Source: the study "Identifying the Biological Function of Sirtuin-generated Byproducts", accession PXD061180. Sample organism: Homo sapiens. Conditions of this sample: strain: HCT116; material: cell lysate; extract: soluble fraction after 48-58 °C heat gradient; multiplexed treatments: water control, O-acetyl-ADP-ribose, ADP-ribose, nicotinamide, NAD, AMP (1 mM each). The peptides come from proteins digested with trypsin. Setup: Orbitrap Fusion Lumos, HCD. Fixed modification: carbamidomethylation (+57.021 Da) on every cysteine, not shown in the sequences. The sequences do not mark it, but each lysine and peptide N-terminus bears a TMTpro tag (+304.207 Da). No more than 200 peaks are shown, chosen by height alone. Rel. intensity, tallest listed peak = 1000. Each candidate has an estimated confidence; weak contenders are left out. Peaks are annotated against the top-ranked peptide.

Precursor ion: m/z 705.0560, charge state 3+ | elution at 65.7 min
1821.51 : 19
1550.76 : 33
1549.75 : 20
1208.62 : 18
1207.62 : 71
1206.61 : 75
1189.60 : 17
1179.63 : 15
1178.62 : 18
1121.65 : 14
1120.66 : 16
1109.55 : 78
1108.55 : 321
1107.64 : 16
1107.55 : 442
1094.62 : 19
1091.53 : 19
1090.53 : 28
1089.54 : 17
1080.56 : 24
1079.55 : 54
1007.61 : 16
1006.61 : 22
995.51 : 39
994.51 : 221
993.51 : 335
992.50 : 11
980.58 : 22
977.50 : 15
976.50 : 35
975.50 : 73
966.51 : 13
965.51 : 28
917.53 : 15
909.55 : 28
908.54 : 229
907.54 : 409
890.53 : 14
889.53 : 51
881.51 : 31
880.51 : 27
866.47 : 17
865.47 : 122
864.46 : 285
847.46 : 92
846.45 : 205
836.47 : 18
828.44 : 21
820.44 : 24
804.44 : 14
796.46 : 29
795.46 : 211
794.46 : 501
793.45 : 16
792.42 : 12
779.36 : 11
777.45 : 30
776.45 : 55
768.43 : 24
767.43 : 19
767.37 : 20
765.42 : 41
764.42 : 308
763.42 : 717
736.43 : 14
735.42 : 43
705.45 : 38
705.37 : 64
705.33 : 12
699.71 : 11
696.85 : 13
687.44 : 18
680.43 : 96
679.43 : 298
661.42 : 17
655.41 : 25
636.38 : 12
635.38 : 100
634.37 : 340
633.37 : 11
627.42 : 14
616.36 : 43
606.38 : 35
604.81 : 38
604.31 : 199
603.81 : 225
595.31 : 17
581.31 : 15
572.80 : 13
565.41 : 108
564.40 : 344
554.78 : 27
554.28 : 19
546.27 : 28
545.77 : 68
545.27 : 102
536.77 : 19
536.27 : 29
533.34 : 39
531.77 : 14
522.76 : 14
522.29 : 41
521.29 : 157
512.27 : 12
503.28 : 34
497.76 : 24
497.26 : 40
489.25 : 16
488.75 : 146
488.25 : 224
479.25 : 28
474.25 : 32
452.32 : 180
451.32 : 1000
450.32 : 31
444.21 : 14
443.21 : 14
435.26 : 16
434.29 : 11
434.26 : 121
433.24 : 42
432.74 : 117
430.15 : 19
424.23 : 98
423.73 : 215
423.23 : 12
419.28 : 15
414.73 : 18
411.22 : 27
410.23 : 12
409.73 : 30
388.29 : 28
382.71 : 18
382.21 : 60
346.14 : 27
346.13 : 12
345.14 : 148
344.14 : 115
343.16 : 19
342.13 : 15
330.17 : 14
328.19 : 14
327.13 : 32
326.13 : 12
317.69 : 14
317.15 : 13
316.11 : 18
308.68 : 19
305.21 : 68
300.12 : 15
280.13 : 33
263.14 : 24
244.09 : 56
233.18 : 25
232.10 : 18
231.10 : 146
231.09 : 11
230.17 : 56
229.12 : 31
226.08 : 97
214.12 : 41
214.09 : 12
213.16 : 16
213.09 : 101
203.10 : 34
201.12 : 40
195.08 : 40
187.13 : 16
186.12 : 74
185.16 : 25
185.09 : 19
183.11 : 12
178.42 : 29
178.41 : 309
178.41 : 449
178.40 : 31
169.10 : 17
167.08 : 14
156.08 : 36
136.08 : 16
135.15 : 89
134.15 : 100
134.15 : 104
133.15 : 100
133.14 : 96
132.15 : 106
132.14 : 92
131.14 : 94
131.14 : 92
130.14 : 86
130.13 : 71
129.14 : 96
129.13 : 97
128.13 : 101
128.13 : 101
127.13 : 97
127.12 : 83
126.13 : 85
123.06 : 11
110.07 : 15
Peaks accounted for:
- reporter ion, 126.13
- reporter ion, 127.12
- reporter ion, 127.13
- reporter ion, 128.13
- reporter ion, 128.13
- reporter ion, 129.13
- reporter ion, 129.14
- reporter ion, 130.13
- reporter ion, 130.14
- reporter ion, 131.14
- reporter ion, 131.14
- reporter ion, 132.14
- reporter ion, 132.15
- reporter ion, 133.14
- reporter ion, 133.15
- reporter ion, 134.15
- reporter ion, 134.15
- reporter ion, 135.15
- internal SL-H2O, 183.11
- internal VL-CO, 185.16
- internal NV-CO, 186.12
- internal NV-CO iso1, 187.13
- internal SL, 201.12
- internal ET-CO, 203.10
- internal ET-H2O, 213.09
- internal VL, 213.16
- internal ET-H2O iso1, 214.09
- internal NV, 214.12
- internal EN-H2O, 226.08
- internal LD, 229.12
- internal ET, 231.10
- internal ET iso1, 232.10
- internal EN, 244.09
- cleaved tag, 305.21
- internal TEN-H2O, 327.13
- internal VLD, 328.19
- internal SLE, 330.17
- internal ENV, 343.16
- internal LDD, 344.14
- internal TEN, 345.14
- internal TEN iso1, 346.14
- b1, 434.26
- y1-NH3, 434.29
- b1 iso1, 435.26
- internal VLDD, 443.21
- internal TENV, 444.21
- y1, 451.32
- y1 iso1, 452.32
- b2-H2O, 503.28
- b2, 521.29
- b2 iso1, 522.29
- y2, 564.40
- y2 iso1, 565.41
- a3, 606.38
- b3-H2O, 616.36
- b3, 634.37
- b3 iso1, 635.38
- b3 iso2, 636.38
- y3-H2O, 661.42
- y3, 679.43
- y3 iso1, 680.43
- a4, 735.42
- a4 iso1, 736.43
- b4, 763.42
- b4 iso1, 764.42
- b4 iso2, 765.42
- y4-H2O, 776.45
- y4-H2O iso1, 777.45
- y4, 794.46
- y4 iso1, 795.46
- y4 iso2, 796.46
- a5, 836.47
- b5-H2O, 846.45
- b5-H2O iso1, 847.46
- b5, 864.46
- b5 iso1, 865.47
- b5 iso2, 866.47
- y5-H2O, 889.53
- y5-H2O iso1, 890.53
- y5, 907.54
- y5 iso1, 908.54
- y5 iso2, 909.55
- a6, 965.51
- a6 iso1, 966.51
- b6-H2O, 975.50
- b6-H2O iso1, 976.50
- b6-H2O iso2, 977.50
- b6, 993.51
- b6 iso1, 994.51
- b6 iso2, 995.51
- y6, 1006.61
- y6 iso1, 1007.61
- a7, 1079.55
- a7 iso1, 1080.56
- b7-H2O, 1089.54
- b7-NH3, 1090.53
- b7-NH3 iso1, 1091.53
- b7, 1107.55
- b7 iso1, 1108.55
- b7 iso2, 1109.55
- y7, 1120.66
- y7 iso1, 1121.65
- a8, 1178.62
- a8 iso1, 1179.63
- b8, 1206.61
- b8 iso1, 1207.62
- b8 iso2, 1208.62
- b11, 1549.75
- b11 iso1, 1550.76
Possible identities:
* ESLETENVLDDIK	secure
Backbone bonds with an ion: 12 of 12 | Source protein: DNA endonuclease RBBP8 (RBBP8, Q99708) | Location: 592-604 | Measured neutral mass: 2112.146 Da